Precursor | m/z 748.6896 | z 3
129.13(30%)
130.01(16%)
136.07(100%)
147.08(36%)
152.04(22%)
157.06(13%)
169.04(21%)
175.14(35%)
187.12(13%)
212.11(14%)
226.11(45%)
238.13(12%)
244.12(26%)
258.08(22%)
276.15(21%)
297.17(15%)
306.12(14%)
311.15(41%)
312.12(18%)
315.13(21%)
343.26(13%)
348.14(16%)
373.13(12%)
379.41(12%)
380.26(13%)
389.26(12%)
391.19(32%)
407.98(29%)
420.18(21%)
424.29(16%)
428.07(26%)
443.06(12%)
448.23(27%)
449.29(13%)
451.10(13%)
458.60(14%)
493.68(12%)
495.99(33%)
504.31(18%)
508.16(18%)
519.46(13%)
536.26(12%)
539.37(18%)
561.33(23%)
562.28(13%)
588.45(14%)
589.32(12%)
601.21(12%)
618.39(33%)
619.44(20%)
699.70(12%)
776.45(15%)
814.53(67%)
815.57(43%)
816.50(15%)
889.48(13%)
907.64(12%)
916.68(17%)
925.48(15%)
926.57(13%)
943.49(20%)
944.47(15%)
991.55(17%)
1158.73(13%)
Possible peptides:
1. SSS[Phospho]APNVHINTIEPVNIDEK (0.40)
2. SSSAPNVHINT[Phospho]IEPVNIDEK (0.25)
3. SS[Phospho]SAPNVHINTIEPVNIDEK (0.25)
4. S[Phospho]SSAPNVHINTIEPVNIDEK (0.05)
Observed mass: 2243.047 Da
Fragment annotation (first sequence):
m/z 129.13: y1-H2O
m/z 147.08: y1 or a2
m/z 157.06: b2-H2O
m/z 175.14: b2
m/z 244.12: b3-H3PO4
m/z 276.15: y2
m/z 315.13: b4-H3PO4
m/z 391.19: y3
m/z 407.98: y7^2+
m/z 504.31: y4
m/z 618.39: y5
m/z 814.53: y7
m/z 815.57: y7 isotope
m/z 907.64: y16-H2O^2+
m/z 916.68: y16^2+
m/z 925.48: y8-H2O
m/z 943.49: y8
m/z 944.47: y8 isotope

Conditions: The specimen is from Mus musculus. Acquisition instrument: Orbitrap Fusion Lumos. Expect fragment mass errors of up to 0.5 m/z.